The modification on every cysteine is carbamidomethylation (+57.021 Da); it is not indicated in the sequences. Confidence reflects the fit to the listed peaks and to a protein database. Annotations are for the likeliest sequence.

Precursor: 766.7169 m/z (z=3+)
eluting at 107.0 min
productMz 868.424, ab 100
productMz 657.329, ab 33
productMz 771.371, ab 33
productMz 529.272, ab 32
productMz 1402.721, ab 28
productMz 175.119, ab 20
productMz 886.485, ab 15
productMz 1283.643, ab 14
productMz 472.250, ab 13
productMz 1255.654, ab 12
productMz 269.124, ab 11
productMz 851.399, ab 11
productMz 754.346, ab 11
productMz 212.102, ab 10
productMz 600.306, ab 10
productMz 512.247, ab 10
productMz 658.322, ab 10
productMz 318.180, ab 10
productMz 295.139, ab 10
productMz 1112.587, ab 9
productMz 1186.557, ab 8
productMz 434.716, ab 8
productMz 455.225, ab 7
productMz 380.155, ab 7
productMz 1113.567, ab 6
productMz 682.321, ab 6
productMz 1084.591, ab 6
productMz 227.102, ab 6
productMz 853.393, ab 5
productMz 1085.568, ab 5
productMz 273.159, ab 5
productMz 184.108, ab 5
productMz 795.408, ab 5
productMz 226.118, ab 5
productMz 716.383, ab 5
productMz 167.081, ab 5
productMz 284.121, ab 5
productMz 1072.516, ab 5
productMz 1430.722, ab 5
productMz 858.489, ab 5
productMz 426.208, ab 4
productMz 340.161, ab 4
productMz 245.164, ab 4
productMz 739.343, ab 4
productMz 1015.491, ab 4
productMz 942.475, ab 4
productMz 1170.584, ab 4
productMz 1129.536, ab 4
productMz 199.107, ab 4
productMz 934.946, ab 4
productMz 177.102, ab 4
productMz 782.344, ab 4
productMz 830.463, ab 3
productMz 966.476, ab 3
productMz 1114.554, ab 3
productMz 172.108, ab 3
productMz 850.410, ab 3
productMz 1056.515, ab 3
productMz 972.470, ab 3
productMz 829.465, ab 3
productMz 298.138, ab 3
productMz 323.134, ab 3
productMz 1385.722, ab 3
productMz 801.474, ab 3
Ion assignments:
mz,ion
175.119,y1
184.108,int PN-CO
199.107,int PE-CO
212.102,int PN
226.118,int AGP
227.102,int PE
269.124,int PNG
284.121,int GPE
298.138,int PAE
318.180,b3
340.161,int PNGA
434.716,y9 2+
455.225,y4-NH3
472.250,y4
512.247,y5-NH3
529.272,y5
600.306,y6
657.329,y7
754.346,y8-NH3
771.371,y8
801.474,a9
829.465,b9
850.410,y9-H2O
851.399,y9-NH3
858.489,a10
868.424,y9
886.485,b10
1015.491,y10
1072.516,y11
1084.591,a12
1112.587,b12
1129.536,y12
1186.557,y13
1255.654,a15
1283.643,b15
1402.721,a16
1430.722,b16
Proposed sequence: GLFLGR(+14.02)GGGGPEGGGFPNGAGPAER (prob. 80%) / anything else (prob. 20%)
Measured neutral mass: 2297.129 Da

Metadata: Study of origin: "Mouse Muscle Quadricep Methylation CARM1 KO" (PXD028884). Sample source (organism): Mus musculus. Sample details: material: quadriceps muscle; genotype: CARM1 muscle knockout; extract: monomethyl arginine immunoaffinity enrichment. Digested with trypsin. Instrument: Q Exactive HF, HCD.